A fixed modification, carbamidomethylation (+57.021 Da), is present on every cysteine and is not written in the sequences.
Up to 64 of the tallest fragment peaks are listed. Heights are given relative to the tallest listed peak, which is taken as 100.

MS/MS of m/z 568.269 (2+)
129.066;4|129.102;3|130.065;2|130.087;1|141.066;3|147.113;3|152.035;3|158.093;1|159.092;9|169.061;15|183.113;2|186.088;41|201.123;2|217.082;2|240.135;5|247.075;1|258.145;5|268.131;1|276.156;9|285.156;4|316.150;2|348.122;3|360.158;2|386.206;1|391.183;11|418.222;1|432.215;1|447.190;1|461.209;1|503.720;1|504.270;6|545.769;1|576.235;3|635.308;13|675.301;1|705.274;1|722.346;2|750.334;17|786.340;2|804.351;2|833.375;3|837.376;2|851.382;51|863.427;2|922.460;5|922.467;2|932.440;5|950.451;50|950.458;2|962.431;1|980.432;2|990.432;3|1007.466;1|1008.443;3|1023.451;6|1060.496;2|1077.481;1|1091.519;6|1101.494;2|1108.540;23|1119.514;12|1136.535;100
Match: GQVTDMLDEK (confident, 99%)
Mods: none; Elemental formula: C46H78N12O19S; Monoisotopic mass: 1134.5227 Da; Explained intensity: 55%; Cleavages seen: 8 of 9; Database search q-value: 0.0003; Source protein: Tetraspanin (LOC113504478, A0A7E5WP87); Residues: 112-121
Assignments:
129.102,y1-18
130.087,y1-17
147.113,y1
158.093,a2
169.061,b2-17
183.113,internal-VT-18
186.088,b2
201.123,internal-VT
217.082,internal-TD
247.075,internal-DM
258.145,y2-18
268.131,b3-17
276.156,y2
285.156,b3
316.150,internal-VTD
348.122,internal-TDM
360.158,internal-DML
386.206,b4
391.183,y3
447.190,internal-VTDM
461.209,internal-TDML
504.270,y4
635.308,y5
750.334,y6
833.375,y7-18
851.382,y7
932.440,y8-18
950.451,y8
1060.496,y9-18

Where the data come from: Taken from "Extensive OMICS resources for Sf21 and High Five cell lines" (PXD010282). Organisms in this study: Spodoptera frugiperda and Trichoplusia ni. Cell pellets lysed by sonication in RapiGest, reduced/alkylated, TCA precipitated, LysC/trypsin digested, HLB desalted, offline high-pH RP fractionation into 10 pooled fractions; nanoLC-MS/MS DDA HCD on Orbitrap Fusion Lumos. The protease used was trypsin. Multiply charged fragments may be listed at their singly charged m/z, since the data were charge-deconvoluted.